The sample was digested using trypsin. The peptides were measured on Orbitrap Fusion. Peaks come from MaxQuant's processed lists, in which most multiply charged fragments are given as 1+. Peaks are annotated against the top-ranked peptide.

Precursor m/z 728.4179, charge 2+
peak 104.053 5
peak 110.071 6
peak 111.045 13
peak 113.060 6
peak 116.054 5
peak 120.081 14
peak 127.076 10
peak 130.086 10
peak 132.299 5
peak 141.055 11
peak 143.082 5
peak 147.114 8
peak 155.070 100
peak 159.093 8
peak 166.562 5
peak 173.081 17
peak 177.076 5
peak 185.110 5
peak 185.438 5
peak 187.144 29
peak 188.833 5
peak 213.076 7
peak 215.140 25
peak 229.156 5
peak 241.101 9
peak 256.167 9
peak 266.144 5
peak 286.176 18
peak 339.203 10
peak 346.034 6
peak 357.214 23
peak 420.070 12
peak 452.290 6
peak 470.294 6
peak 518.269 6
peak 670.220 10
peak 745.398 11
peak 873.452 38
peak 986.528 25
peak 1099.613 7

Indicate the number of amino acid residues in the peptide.
The peptide has 14 residues.

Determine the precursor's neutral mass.
Applying (m/z − 1.00728) × 2 yields 1454.821 Da.

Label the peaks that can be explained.
187.144: a2
215.140: b2
256.167: internal-LAA
286.176: b3
339.203: b4-H2O
357.214: b4
452.290: b5-H2O
470.294: b5
518.269: y5
745.398: y7
873.452: y8
986.528: y9
1099.613: y10

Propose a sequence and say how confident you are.
1) TLAALIQNISNAAR, probability 99%

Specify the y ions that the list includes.
y5, y7, y8, y9 and y10.

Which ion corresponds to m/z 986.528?
The ion observed at m/z 986.528 is y9. It represents the last 9 residues (IQNISNAAR), charge 1+.

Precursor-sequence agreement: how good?
The deviation from the calculated m/z of 728.4175 is +0.5 ppm.